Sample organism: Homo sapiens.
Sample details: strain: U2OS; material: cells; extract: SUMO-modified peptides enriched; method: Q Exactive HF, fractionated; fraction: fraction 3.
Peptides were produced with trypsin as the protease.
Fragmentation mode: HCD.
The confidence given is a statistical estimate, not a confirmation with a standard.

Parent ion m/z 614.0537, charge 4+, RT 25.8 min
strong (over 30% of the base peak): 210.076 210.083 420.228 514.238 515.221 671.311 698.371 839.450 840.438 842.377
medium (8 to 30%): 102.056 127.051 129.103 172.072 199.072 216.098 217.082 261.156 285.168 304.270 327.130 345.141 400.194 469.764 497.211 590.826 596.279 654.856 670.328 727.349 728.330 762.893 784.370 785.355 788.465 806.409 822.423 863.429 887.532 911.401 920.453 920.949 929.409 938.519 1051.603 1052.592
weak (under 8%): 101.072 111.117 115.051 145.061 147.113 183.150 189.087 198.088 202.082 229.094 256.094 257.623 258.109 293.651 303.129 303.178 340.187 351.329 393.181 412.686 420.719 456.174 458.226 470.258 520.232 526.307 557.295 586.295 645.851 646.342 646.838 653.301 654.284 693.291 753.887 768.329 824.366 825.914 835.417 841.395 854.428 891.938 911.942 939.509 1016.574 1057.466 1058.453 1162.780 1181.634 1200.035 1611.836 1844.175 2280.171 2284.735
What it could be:
1. Q(deam)RNDVGGGGSESQELVPRPGGNNK (confidence 0.55)
2. QRN(deam)DVGGGGSESQELVPRPGGNNK (confidence 0.45)
Too few site-determining ions to place the modification firmly.
From protein: Smad nuclear-interacting protein 1 (SNIP1, Q8TAD8); Species: Homo sapiens
Fragment annotation, taking the likeliest candidate:
ion	m/z
y8	839.450
y13++	698.371
b4	515.221
y8++	420.228
b6	671.311
b9	842.377
y11++	590.826
y2	261.156
b8	785.355
b7	728.330
y9	938.519
y14++	762.893
b10	929.409
y8-NH3	822.423
y15++	806.409
a1	102.056
y19++ iso1	920.949
int(ESQ)	345.141
y1-H2O	129.103
int(SE-H2O)	199.072
b5-H2O	596.279
int(SQ)	216.098
y9++	469.764
b4-H2O	497.211
y12++	654.856
int(SE)	217.082
y10	1051.603
y17++	863.429
int(GN)	172.072
int(GS-H2O)	127.051
b3	400.194
y19++	920.453
b10-H2O	911.401
int(ESQ-H2O)	327.130
b11	1058.453
y12-NH3++ iso1	646.838
int(GG)	115.051
y6	586.295
b9-H2O	824.366
y14-H2O++	753.887
int(SQEL)	458.226
y12-NH3++	646.342
int(QELV)	470.258
int(SE-CO)	189.087
y19-NH3++	911.942
b8-NH3	768.329
b6-NH3	654.284
int(NN)	229.094
int(QE)	258.109
y1	147.113
imm. Q	101.072
y6++	293.651
b9-H2O++	412.686
b6-H2O	653.301
int(GS)	145.061
int(SQ-H2O)	198.088
b8++	393.181
y12-H2O++	645.851
y17-H2O++	854.428
y10++	526.307
y18++	891.938
int(GGS)	202.082
y16-H2O++	825.914